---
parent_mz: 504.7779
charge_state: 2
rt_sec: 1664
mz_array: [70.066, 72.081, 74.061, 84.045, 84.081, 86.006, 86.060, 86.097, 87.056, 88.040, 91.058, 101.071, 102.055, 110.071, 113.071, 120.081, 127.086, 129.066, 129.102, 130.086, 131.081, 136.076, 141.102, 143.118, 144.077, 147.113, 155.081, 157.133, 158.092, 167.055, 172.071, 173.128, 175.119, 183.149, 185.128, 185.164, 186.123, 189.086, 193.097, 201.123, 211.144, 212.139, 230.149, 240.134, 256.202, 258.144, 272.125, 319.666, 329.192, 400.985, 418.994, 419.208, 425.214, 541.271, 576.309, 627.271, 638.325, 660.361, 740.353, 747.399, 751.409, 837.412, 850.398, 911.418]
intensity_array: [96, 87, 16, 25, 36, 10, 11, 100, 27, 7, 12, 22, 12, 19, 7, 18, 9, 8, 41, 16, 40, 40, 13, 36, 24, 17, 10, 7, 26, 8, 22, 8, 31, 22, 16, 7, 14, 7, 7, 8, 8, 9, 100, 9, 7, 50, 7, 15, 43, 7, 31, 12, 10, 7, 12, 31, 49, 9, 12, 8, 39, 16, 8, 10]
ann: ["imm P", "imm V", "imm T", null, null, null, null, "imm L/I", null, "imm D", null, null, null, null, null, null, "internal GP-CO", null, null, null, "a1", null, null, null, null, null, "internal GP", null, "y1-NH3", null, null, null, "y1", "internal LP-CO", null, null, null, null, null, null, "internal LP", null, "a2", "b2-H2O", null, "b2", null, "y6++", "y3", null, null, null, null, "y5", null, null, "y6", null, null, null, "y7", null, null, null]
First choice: [Carbamidomethyl]-TVLPPDGPR, 30%

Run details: Sample conditions: material: lung. Proteins were cut into peptides with trypsin. The data were collected using HCD fragmentation.